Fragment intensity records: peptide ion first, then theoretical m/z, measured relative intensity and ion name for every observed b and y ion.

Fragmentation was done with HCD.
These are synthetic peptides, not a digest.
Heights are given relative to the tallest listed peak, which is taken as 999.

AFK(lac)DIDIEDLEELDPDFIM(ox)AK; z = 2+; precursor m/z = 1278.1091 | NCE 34
147.113:245 y1,
365.185:501 y3,
419.229:799 b3,
534.256:627 b4,
625.338:378 y5,
647.340:189 b5,
762.367:203 b6,
837.417:999 y7,
875.451:201 b7,
952.444:231 y8

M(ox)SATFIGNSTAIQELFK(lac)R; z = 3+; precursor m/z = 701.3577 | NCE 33
175.119:348 y1,
235.075:190 b2,
306.112:125 b3,
318.197:20 y4(2+),
375.235:238 y2,
407.159:82 b4,
446.748:33 y6(2+),
522.303:508 y3,
554.228:114 b5,
635.388:463 y4,
667.312:154 b6,
724.333:78 b7,
764.430:719 y5,
838.376:58 b8,
892.489:999 y6,
925.408:21 b9,
1005.573:481 y7,
1076.610:376 y8,
1097.493:71 b11,
1177.658:70 y9,
1264.690:29 y10

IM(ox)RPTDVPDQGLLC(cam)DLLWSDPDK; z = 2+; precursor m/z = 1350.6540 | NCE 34
147.113:137 y1,
262.140:170 y2,
359.193:999 y3,
417.228:32 b3,
474.219:117 y4,
561.251:219 y5,
613.795:28 b11(2+),
615.328:28 b5,
730.355:127 b6,
747.331:238 y6,
829.424:82 b7,
860.415:83 y7,
973.499:75 y8,
1041.503:59 b9,
1088.526:37 y9,
1226.583:26 b11,
1339.667:34 b12

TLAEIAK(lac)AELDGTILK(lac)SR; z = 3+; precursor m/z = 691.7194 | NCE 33
175.119:148 y1,
215.139:420 b2,
262.151:248 y2,
286.176:163 b3,
288.179:43 y4(2+),
344.721:32 y5(2+),
400.232:63 b7(2+),
415.219:193 b4,
435.750:15 b8(2+),
462.267:539 y3,
500.271:16 b9(2+),
528.303:94 b5,
575.351:999 y4,
599.340:124 b6,
688.435:412 y5,
789.483:139 y6,
799.456:116 b7,
846.504:602 y7,
870.493:75 b8,
961.531:682 y8,
999.536:84 b9,
1074.615:229 y9,
1112.620:15 b10,
1203.658:145 y10,
1274.695:141 y11,
1474.811:23 y12

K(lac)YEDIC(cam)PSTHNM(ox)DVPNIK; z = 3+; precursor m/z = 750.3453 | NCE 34
147.113:742 y1,
260.197:310 y2,
364.187:404 b2,
471.293:999 y4,
489.715:171 b7(2+),
493.229:243 b3,
570.361:326 y5,
608.256:449 b4,
684.832:269 y12(2+),
1368.658:323 y12

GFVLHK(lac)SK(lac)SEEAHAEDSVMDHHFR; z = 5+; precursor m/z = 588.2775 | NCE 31
175.119:999 y1,
205.097:560 b2,
230.127:127 y3(2+),
277.658:28 b5(2+),
298.656:552 y4(2+),
304.166:435 b3,
322.187:52 y2,
417.250:369 b4,
459.246:325 y3,
471.224:23 y7(2+),
494.218:50 y12(3+),
514.740:139 y8(2+),
517.897:49 y13(3+),
532.267:77 b13(3+),
560.911:99 y14(3+),
596.305:92 y4,
632.936:884 y16(3+),
636.775:41 y10(2+),
672.294:67 y11(2+),
699.336:36 b18(3+),
699.641:189 y17(3+),
711.332:189 y5,
728.652:108 y18(3+),
740.823:152 y12(2+),
776.341:28 y13(2+),
795.357:300 y19(3+),
833.415:71 b14(2+),
841.044:88 y20(3+),
842.373:57 y6,
941.441:11 y7,
948.900:220 y16(2+),
1028.473:32 y8,
1048.958:93 y17(2+)

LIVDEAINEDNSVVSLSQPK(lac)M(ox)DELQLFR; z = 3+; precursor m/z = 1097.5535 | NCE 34
175.119:397 y1,
227.175:428 b2,
322.187:200 y2,
326.244:132 b3,
435.271:174 y3,
441.271:53 b4,
563.330:170 y4,
641.350:338 b6,
676.414:193 y5,
682.848:545 y10(2+),
754.435:91 b7,
805.457:228 y6,
868.477:64 b8,
920.484:200 y7,
997.520:71 b9,
1067.519:176 y8,
1112.547:133 b10,
1267.635:88 y9,
1313.622:231 b12,
1364.665:999 b24(2+),
1364.688:999 y10,
1492.746:125 y11,
1579.778:172 y12,
1779.895:85 y14